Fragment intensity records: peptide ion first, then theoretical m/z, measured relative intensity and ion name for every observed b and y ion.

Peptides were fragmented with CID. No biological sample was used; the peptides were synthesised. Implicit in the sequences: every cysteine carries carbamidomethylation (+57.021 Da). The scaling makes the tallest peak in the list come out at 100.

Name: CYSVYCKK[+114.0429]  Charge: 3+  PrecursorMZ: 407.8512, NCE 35
275.1443	4	y3++
324.1013	4	b2
356.6760	11	y4++
389.2507	100	y2
449.7262	7	y6++
510.2017	9	b4
531.2579	2	y7++
549.2814	16	y3
673.2650	1	b5
712.3447	5	y4

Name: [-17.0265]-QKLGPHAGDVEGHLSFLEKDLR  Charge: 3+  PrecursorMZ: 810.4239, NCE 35
288.2030	21	y2
403.2299	1	y3
531.3250	3	y4
560.8217	1	y9++
629.3511	1	y10++
644.3515	3	b6
655.3178	7	b13++
657.8619	3	y11++
660.3675	5	y5
711.8599	9	b14++
715.3886	4	b7
722.3832	1	y12++
755.3759	6	b15++
772.4100	6	b8
773.4516	6	y6
828.9101	4	b16++
857.9416	7	y15++
885.4521	5	b17++
887.4370	7	b9
893.4601	8	y16++
920.5200	6	y7
949.9734	8	b18++
961.9896	2	y17++
986.5054	2	b10
1007.5520	20	y8
1010.5160	5	y18++
1014.0209	3	b19++
1039.0267	4	y19++
1071.5343	100	b20++
1095.5687	2	y20++
1115.5480	6	b11
1120.6361	7	y9
1128.0764	3	b21++
1172.5695	4	b12
1309.6284	1	b13

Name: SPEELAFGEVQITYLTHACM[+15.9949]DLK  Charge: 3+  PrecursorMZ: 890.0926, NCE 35
260.1969	1	y2
314.1347	3	b3
443.1772	6	b4
496.2204	2	y8++
522.2592	1	y4
552.7625	3	y9++
556.2613	9	b5
627.2985	13	b6
634.2941	2	y10++
682.2899	2	y5
684.8179	4	y11++
741.3600	4	y12++
753.3270	4	y6
774.3668	11	b7
805.3893	14	y13++
831.3883	3	b8
854.9235	9	y14++
919.4448	11	y15++
947.9555	47	y16++
958.4755	2	b17++
960.4309	6	b9
991.4336	6	y8
993.9940	3	b18++
1021.4897	92	y17++
1057.0083	100	y18++
1059.4993	6	b10
1074.0093	1	b19++
1104.5176	7	y9
1113.5503	39	y19++
1147.5270	3	b20++
1178.0717	29	y20++
1187.5579	3	b11
1205.0405	8	b21++
1242.5929	9	y21++
1261.5825	3	b22++
1267.5809	3	y10
1368.6287	3	y11

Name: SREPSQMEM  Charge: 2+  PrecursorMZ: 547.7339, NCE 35
235.6215	13	b4++
279.1009	8	y2
343.1668	3	b6++
373.1830	8	b3
408.6871	10	b7++
410.1414	10	y3
473.2084	82	b8++
504.2179	5	y8++
538.2000	100	y4
557.2678	5	b5
685.3264	15	b6
722.2848	5	y6
816.3669	18	b7
851.3274	3	y7
945.4095	18	b8

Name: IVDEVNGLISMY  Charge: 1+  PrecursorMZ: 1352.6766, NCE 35
457.2293	2	b4
513.2377	3	y4
556.2977	3	b5
626.3218	8	y5
670.3406	7	b6
683.3433	2	y6
727.3621	9	b7
797.3862	11	y7
840.4462	52	b8
896.4546	4	y8
953.5302	97	b9
1025.4972	1	y9
1040.5623	73	b10
1140.5242	3	y10
1171.6028	100	b11

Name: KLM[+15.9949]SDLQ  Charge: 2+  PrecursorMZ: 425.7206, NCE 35
147.0764	33	y1
242.1863	4	b2
260.1605	9	y2
296.1440	1	b5++
352.6860	8	b6++
375.1874	2	y3
389.2217	30	b3
462.2195	22	y4
476.2537	3	b4
591.2807	14	b5
609.2549	4	y5
704.3647	100	b6
722.3389	1	y6

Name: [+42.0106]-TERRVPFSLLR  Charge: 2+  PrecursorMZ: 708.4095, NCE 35
273.1081	7	b2
288.2030	1	y2
318.1974	3	y5++
366.7238	4	y6++
391.2194	3	b6++
401.2871	8	y3
416.2580	8	y7++
429.2092	14	b3
488.3191	7	y4
494.3085	32	y8++
508.2696	2	b8++
564.8116	21	b9++
572.3591	100	y9++
585.3104	16	b4
621.3537	45	b10++
635.3875	12	y5
636.8804	14	y10++
684.3787	31	b5
732.4403	26	y6
781.4315	4	b6
831.5087	27	y7
928.4999	8	b7
987.6098	12	y8
1015.5320	5	b8
1128.6160	5	b9
1143.7109	14	y9
1241.7001	23	b10

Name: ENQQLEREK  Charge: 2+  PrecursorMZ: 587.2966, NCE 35
337.6952	12	y5++
372.1514	6	b3
432.2565	94	y3
465.7538	38	y7++
500.2100	12	b4
514.2438	25	b8++
522.7753	100	y8++
561.2991	94	y4
674.3832	75	y5
742.3366	12	b6
802.4418	38	y6
898.4377	19	b7
930.5003	12	y7
1027.4803	50	b8